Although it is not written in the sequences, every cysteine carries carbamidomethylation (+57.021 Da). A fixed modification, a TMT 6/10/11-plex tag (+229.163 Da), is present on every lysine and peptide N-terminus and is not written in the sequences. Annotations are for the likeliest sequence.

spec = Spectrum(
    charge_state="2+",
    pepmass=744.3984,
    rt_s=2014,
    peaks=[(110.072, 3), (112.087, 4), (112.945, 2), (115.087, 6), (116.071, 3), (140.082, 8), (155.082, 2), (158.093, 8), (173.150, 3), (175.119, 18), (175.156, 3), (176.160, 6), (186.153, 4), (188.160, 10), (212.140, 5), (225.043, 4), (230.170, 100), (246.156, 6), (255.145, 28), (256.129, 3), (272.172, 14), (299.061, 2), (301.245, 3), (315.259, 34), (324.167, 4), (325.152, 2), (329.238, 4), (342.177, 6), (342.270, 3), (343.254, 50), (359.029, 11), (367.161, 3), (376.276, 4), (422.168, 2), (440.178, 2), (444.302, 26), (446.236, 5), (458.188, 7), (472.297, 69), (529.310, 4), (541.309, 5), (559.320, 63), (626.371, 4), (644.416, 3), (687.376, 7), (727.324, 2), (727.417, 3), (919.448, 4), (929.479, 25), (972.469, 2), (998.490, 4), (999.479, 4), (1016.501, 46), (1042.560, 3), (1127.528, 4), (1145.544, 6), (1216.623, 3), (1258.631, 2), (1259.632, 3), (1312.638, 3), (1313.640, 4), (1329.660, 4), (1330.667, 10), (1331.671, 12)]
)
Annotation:
- y1 +R, 175.119
- y2 +P, 272.172
- y4 +SS, 446.236
- y5 +L, 559.320
- y9, 919.448
- y10 +P, 1016.501
- y11 +E, 1145.544
- b1 +L, 343.254
- b2 +E, 472.297
- b4 +PG, 626.371
- b5 +T, 727.417
- b7 +SD, 929.479
- b8 +L, 1042.560
- b10 +SS, 1216.623
- y1-NH3, 158.093
- y2-NH3, 255.145
- y3-NH3, 342.177
- y5-H2O, 541.309
- y10-H2O, 998.490
- y10-NH3, 999.479
- y11-H2O, 1127.528
- a1, 315.259
- a2, 444.302
- int PG, 155.082
- int PGT, 256.129
- int PGTSD, 458.188
- imm. R-NH3, 112.087
- whole tag, 230.170
Possible sequences:
* LEPGTSDLSSPR [0.99]
Modifications: only the fixed ones | Molecular formula: C60[13C]4H107N16[15N]O23 | Theoretical neutral mass: 1486.7830 Da | Precursor mass error: -0.5 ppm | Intensity explained: 78% | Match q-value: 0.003 | Source protein: Protein phosphatase 1 regulatory subunit 3A (Ppp1r3a, Q99MR9) | Stretches of unproven order: S6-D7

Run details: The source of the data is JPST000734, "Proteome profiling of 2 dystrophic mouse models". Sample organism: Mus musculus. The sample: strain: C57BL/6 background; material: tibialis anterior muscle; health: mixed: healthy and Duchenne muscular dystrophy models; time: 80 weeks of age; multiplexed genotypes: wild type, mdx, mdx52 (3 mice each); fraction: IEF fraction 31. Digestion protease: trypsin. Instrument = Q Exactive; fragmentation = HCD.